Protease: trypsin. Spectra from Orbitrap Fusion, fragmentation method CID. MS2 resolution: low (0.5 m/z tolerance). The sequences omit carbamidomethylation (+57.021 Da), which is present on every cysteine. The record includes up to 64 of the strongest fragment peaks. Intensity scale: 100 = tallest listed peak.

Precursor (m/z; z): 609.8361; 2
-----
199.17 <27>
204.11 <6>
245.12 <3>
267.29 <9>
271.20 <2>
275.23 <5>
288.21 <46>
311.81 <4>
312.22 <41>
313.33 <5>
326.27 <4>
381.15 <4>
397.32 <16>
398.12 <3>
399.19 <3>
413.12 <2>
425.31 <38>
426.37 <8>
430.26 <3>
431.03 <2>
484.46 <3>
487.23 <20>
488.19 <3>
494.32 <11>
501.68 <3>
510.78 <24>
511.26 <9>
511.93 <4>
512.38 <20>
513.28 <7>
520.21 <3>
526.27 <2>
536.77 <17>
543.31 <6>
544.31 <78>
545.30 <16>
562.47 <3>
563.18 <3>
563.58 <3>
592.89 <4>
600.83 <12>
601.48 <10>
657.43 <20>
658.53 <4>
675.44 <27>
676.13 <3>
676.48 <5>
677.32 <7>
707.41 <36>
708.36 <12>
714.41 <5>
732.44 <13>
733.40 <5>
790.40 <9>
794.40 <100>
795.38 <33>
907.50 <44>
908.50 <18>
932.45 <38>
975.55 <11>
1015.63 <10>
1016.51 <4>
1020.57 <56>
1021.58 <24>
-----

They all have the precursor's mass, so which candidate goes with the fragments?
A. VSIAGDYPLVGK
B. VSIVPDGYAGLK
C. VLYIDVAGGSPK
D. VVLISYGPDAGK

Option: D; peptide: VVLISYGPDAGK. Matched b and y ion counts: 5 for A, 1 for B, 1 for C and 17 for D.

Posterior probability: 0.99
Assignments: 204.11 = y2 | 275.23 = y3 | 487.23 = y5 | 544.31 = y6 | 707.41 = y7 | 794.40 = y8 | 907.50 = y9 | 1020.57 = y10 | 510.78 = y10^2 | 199.17 = b2 | 312.22 = b3 | 425.31 = b4 | 512.38 = b5 | 675.44 = b6 | 732.44 = b7 | 1015.63 = b10 | 526.27 = y6-H2O | 494.32 = b5-H2O | 657.43 = b6-H2O | 714.41 = b7-H2O | 397.32 = a4 | 484.46 = a5 | 600.83 = p-H2O^2 | 426.37 = b4 M+1 | 488.19 = y5 M+1 | 513.28 = b5 M+1 | 545.30 = y6 M+1 | 658.53 = b6-H2O M+1 | 708.36 = y7 M+1 | 733.40 = b7 M+1 | 795.38 = y8 M+1 | 908.50 = y9 M+1 | 1016.51 = b10 M+1 | 1021.58 = y10 M+1